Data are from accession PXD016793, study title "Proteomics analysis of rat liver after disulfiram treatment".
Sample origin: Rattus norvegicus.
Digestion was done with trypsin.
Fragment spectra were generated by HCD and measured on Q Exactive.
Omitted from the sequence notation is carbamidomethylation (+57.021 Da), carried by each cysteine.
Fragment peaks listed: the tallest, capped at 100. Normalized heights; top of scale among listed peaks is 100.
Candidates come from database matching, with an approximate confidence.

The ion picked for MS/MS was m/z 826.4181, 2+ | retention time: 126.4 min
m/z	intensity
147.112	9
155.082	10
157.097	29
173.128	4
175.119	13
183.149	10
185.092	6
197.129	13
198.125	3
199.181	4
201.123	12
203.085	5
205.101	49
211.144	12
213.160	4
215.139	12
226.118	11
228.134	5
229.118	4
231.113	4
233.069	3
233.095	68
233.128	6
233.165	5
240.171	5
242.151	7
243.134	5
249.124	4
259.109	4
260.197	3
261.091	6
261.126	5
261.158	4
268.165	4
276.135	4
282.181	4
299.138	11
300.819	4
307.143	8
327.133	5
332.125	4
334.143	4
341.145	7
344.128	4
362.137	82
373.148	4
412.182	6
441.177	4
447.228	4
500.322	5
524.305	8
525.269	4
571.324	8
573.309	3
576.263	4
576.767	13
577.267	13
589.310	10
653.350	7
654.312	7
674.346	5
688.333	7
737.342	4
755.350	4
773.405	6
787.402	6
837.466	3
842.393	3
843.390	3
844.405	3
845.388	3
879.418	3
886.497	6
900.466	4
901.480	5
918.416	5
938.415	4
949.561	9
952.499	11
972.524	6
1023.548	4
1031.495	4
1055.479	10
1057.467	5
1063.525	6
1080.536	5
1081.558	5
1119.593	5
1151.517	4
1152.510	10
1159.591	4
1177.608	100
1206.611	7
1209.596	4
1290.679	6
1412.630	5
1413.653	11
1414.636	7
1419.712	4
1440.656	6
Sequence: TMEIPQDALETYLK, probability 0.99
Formula: C73H118N16O25S
Monoisotopic mass: 1650.8175 Da
Mass error: +2.5 ppm
Fragment ions: y1 at 147.112 | IP-CO internal at 183.149 | PQ-CO internal at 198.125 | a2 at 205.101 | IP internal at 211.144 | EI-CO internal at 215.139 | PQ internal at 226.118 | b2 at 233.095 | EI internal at 243.134 | y2 at 260.197 | ME internal at 261.091 | a3 at 334.143 | PQD internal at 341.145 | b3-H2O at 344.128 | b3 at 362.137 | PQDA internal at 412.182 | y4 at 524.305 | PQDAL internal at 525.269 | y10²⁺ at 589.310 | y5 at 653.350 | PQDALE internal at 654.312 | y7 at 837.466 | y8 at 952.499 | y9-NH3 at 1063.525 | y9 at 1080.536 | y10-H2O at 1159.591 | y10 at 1177.608 | y11 at 1290.679 | y12 at 1419.712